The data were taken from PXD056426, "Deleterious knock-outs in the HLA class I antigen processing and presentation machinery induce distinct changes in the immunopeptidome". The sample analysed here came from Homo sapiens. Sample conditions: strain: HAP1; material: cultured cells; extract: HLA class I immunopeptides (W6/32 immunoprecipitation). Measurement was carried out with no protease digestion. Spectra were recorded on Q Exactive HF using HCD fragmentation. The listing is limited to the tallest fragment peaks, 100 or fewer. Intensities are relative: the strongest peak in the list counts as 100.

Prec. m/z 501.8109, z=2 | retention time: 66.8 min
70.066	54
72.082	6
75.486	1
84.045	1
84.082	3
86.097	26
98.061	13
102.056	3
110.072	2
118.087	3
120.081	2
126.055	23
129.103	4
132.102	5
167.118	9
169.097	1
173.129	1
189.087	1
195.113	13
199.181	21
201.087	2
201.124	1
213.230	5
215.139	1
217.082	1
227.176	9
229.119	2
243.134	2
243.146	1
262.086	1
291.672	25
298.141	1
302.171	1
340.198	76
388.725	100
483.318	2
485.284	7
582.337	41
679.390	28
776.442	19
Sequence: LLPPPPRVGG (confidence 90%)
Modified residues: none
Monoisotopic mass: 1001.6022 Da
Matched intensity: 84%
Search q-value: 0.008
Protein match: Integrin alpha-5 (ITGA5, P08648)
Taxon: Homo sapiens
Observed mass: 1001.607 Da
Stretches of unproven order: P6-G10
Peak assignments: imm(P) = 70.066 | imm(V) = 72.082 | imm(L/I) = 86.097 | int PP-CO = 167.118 | int PP = 195.113 | a2 = 199.181 | b2 = 227.176 | y5^2 = 243.146 | y6^2 = 291.672 | y7^2 = 340.198 | y8^2 = 388.725 | y5 = 485.284 | y6 = 582.337 | y7 = 679.390 | y8 = 776.442